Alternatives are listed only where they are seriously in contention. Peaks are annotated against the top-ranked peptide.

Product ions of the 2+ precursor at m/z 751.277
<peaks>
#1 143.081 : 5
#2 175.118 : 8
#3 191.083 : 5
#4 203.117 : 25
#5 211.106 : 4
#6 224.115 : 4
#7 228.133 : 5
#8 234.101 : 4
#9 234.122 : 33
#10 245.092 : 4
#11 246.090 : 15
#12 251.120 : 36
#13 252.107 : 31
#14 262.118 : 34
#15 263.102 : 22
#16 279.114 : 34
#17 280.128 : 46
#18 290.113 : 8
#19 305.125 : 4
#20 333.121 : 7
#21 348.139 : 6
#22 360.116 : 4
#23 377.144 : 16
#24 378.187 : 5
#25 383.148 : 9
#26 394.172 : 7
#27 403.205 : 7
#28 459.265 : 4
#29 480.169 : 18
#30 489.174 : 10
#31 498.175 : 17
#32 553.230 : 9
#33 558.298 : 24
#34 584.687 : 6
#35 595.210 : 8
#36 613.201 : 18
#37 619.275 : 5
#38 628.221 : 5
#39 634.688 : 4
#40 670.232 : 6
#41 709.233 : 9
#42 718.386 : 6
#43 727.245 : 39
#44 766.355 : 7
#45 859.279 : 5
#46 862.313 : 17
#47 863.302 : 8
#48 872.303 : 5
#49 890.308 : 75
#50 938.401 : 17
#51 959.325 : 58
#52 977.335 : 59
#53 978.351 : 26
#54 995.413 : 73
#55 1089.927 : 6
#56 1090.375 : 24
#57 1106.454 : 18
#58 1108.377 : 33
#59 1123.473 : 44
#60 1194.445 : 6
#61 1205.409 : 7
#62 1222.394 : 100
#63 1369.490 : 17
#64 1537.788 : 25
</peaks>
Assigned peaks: y2 +FN = 280.128 | y3 +N = 394.172 | b3 +GGH = 252.107 | b4 +M = 383.148 | b5 +D = 498.175 | b6 +D = 613.201 | b8 +GG = 727.245 | b9 +Y = 890.308 | b10 +S = 977.335 | b10^2 = 489.174 | b11 +M = 1108.377 | b13 +NF = 1369.490 | y2-18 = 262.118 | y2-17 = 263.102 | y3-17 = 377.144 | y5-17 = 595.210 | b3-18 = 234.101 | b5-18 = 480.169 | b8-18 = 709.233 | b9-18 = 872.303 | b10-18 = 959.325 | b11-18 = 1090.375 | a3 = 224.115 | a9 = 862.313 | int MN = 246.090 | int SMN = 333.121
ID: GGHMDDGGYSMNFN
Match probability: 0.99
Close rivals: none close
Calculated mass: 1500.5398 Da
Explained intensity: 50%
Bonds covered: 10 of 13
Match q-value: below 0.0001
Neutral mass: 1500.539 Da

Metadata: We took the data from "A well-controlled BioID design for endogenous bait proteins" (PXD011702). The analysed material came from Homo sapiens. Experimental condition: strain: HCT116; material: cells; treatment: doxorubicin and biotin; dose: doxorubicin 1 µM; biotin 50 µM; time: 24 h; medium: McCoy's 5A with dialyzed FBS; extract: streptavidin enrichment of biotinylated proteins. Peptides were produced with trypsin as the protease. Source instrument: Q Exactive. Charge deconvolution was applied to those fragments whose charge was readable.